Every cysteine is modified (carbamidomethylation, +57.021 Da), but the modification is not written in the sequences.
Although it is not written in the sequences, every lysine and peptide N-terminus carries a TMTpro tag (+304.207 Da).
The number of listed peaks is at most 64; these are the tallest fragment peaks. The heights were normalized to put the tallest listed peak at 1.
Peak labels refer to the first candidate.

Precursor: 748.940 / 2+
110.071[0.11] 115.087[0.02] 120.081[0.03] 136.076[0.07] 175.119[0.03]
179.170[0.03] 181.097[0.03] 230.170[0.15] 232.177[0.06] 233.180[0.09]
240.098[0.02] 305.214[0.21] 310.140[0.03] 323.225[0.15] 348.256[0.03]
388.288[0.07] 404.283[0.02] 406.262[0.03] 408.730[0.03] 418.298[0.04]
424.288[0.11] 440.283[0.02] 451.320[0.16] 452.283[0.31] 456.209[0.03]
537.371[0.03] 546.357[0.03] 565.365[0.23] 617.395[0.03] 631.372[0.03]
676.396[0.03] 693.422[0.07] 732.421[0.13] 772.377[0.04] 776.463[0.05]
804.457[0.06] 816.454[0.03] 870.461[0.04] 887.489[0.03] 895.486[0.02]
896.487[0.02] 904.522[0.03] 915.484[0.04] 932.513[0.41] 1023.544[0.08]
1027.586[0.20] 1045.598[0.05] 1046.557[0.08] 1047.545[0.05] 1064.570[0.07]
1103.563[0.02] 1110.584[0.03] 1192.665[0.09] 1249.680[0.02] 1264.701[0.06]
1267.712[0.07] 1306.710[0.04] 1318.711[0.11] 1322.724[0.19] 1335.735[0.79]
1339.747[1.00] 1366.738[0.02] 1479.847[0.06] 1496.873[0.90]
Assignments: y(1) +K at 451.320, y(3) +QN at 693.422, y(6) +LE(-18.01)Q at 1045.598, b(1) +F at 452.283, b(2) +L at 565.365, b(3) +E(-18.01) at 676.396, b(4) +Q at 804.457, b(5) +Q at 932.513, b(6) +N at 1046.557, y(6)-H2O at 1027.586, b(5)-NH3 at 915.484, a(1) at 424.288, a(2) at 537.371, a(4) at 776.463, a(5) at 904.522, prec at 1496.873, F immonium at 120.081, whole tag at 305.214
Putative IDs: {"FLE(-18.01)QQNK": "90%"}
Modifications: dehydration on E3 | Calculated monoisotopic mass: 1495.8644 Da | Intensity explained: 42% | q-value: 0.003 | Neutral mass: 1495.865 Da | Order not fixed by the main ion series: none

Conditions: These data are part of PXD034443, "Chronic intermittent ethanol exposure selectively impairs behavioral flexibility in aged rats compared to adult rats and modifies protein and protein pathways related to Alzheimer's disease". This one is from Rattus norvegicus. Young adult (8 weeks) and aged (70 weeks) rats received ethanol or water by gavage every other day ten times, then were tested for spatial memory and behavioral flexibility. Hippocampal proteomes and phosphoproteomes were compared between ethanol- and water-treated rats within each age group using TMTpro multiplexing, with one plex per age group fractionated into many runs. Experimental condition: material: hippocampus; time: aged (70 weeks old at start); tmt mix: ethanol gavage and water gavage rats; fraction: 19. The sample was digested using trypsin. MS used: Q Exactive HF.